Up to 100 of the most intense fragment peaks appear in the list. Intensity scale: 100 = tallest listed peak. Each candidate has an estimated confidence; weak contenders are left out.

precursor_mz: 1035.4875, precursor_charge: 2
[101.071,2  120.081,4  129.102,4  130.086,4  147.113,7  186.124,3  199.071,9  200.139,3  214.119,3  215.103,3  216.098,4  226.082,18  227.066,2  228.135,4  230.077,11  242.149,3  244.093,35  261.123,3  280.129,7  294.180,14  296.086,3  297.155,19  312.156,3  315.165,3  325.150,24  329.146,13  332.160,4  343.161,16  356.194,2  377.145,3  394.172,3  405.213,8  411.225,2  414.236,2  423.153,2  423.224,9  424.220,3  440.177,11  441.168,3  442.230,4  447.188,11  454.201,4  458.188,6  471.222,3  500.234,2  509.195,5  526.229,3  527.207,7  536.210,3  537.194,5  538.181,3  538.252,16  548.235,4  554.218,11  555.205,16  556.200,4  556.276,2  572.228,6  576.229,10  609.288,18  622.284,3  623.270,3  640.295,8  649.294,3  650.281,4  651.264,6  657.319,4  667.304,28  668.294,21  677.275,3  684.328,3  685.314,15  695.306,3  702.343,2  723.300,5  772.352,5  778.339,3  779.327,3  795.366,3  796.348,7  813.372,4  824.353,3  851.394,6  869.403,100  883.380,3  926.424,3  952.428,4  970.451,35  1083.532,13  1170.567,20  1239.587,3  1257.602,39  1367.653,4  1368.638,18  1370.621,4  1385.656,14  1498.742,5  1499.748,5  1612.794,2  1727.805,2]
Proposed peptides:
1. ENVDNLQSSLTPYADEFK, 99%
Chemical formula: C90H136N22O34
Calculated monoisotopic mass: 2068.9589 Da
Mass error: +0.7 ppm
Backbone bonds with an ion: 16 of 17
Observed mass: 2068.960 Da
Stretches of unproven order: E1-N2
Identified fragments:
imm. Q: 101.07
imm. F: 120.08
y1-H2O: 129.10
y1-NH3: 130.09
y1: 147.11
int NV-CO: 186.12
int NL-CO: 200.14
int NV: 214.12
int VD: 215.10
a2: 216.10
b2-H2O: 226.08
b2-NH3: 227.07
int NL: 228.14
int DN: 230.08
int LQ: 242.15
b2: 244.09
int PY: 261.12
y2: 294.18
a3: 315.17
b3-H2O: 325.15
int NVD: 329.15
int PYA: 332.16
b3: 343.16
int NLQ: 356.19
y3-H2O: 405.21
y3: 423.22
b4-H2O: 440.18
int VDNL: 442.23
int PYAD: 447.19
b4: 458.19
int DNLQ: 471.22
y4: 538.25
b5-H2O: 554.22
b5-NH3: 555.21
b5: 572.23
int PYADE: 576.23
y5: 609.29
a6: 657.32
b6-H2O: 667.30
b6-NH3: 668.29
y12-H2O++: 684.33
b6: 685.31
int PYADEF: 723.30
y6: 772.35
b7-H2O: 795.37
b7-NH3: 796.35
b7: 813.37
y7-H2O: 851.39
y7: 869.40
b8-NH3: 883.38
y8: 970.45
y9: 1083.53
y10: 1170.57
y11-H2O: 1239.59
y11: 1257.60
y12-H2O: 1367.65
y12-NH3: 1368.64
y12: 1385.66
y13: 1498.74
y13 isotope: 1499.75
y14: 1612.79
y15: 1727.81

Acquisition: The sample was taken from Felis catus. Proteins were proteolysed with trypsin. Fragmentation: HCD; instrument: Q Exactive.